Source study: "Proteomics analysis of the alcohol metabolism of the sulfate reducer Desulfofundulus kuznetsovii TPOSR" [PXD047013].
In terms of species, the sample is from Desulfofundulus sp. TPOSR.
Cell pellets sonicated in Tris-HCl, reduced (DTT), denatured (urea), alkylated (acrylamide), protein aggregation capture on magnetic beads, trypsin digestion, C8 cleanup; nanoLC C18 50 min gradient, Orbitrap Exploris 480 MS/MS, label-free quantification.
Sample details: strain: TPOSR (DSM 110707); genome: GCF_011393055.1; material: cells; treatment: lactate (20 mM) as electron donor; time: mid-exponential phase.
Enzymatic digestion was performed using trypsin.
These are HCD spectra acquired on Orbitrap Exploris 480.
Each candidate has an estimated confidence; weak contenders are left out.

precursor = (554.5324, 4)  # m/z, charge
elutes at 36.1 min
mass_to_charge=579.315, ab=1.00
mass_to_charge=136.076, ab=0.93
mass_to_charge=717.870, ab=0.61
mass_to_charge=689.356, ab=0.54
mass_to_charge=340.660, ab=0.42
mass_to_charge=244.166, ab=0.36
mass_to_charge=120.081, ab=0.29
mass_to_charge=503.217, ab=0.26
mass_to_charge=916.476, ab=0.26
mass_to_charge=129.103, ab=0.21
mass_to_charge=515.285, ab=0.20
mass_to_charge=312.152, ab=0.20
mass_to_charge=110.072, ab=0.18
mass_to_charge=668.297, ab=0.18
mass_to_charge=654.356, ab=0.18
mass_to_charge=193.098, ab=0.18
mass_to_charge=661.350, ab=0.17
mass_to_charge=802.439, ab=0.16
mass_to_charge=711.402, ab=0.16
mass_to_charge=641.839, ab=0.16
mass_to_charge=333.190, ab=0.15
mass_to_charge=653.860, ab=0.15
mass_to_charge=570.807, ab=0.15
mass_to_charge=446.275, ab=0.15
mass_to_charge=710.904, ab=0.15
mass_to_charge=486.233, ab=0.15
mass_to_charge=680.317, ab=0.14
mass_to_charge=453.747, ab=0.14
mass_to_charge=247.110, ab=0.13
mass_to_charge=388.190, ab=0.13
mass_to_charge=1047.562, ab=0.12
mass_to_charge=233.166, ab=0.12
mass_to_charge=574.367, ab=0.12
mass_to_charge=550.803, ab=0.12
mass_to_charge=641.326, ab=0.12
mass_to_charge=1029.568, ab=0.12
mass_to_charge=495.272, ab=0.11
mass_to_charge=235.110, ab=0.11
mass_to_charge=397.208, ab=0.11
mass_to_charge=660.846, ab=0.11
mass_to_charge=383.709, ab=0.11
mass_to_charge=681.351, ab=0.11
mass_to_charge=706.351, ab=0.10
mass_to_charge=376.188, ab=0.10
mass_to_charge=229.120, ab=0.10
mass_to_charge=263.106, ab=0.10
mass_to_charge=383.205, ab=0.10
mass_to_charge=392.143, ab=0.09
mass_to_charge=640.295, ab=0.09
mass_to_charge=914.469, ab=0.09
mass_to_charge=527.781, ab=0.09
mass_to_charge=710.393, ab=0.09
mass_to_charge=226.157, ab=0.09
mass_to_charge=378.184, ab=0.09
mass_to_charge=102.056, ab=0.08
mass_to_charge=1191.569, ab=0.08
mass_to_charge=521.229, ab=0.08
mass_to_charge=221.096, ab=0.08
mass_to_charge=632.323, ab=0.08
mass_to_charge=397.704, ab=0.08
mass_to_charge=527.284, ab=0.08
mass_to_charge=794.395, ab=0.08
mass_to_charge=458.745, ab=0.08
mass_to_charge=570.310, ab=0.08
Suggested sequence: EYLDFLGGYGALNLGHNHPK
Conf.: 99%
Modified residues: none
Chemical formula: C102H147N27O29
Precursor mass error: +6.6 ppm
Share of listed intensity explained: 61%
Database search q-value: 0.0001
From protein: Putrescine aminotransferase (SAMN02745219_02967, A0A1M6KTR8)
Location: 69-88
Precursor neutral mass: 2214.100 Da
Order not fixed by the main ion series: E1-D4, N17-H18, P19-K20
Ion assignments: 102.056 is a1, 110.072 is Imm-H, 120.081 is Imm-F, 129.103 is y1-H2O, 136.076 is Imm-Y, 226.157 is y2-H2O, 229.120 is LD internal, 235.110 is DF-CO internal, 244.166 is y2, 263.106 is DF internal, 376.188 is LDF internal, 388.190 is b3-H2O, 458.745 is y8²⁺, 495.272 is y4, 503.217 is b4-H2O, 515.285 is y9²⁺, 521.229 is b4, 550.803 is y10²⁺, 570.807 is y11-NH3²⁺, 579.315 is y11²⁺, 632.323 is y5, 660.846 is y12²⁺, 661.350 is y12²⁺ iso1, 668.297 is b5, 689.356 is y6, 717.870 is y14²⁺, 802.439 is y7, 916.476 is y8, 1029.568 is y9
Likely interfering peptide: RAEEHGIIFLDEIDKIASR/4 at m/z 553.80, with 333.190 is y3, 446.275 is y4, 486.233 is b4, 574.367 is y5, 680.317 is b6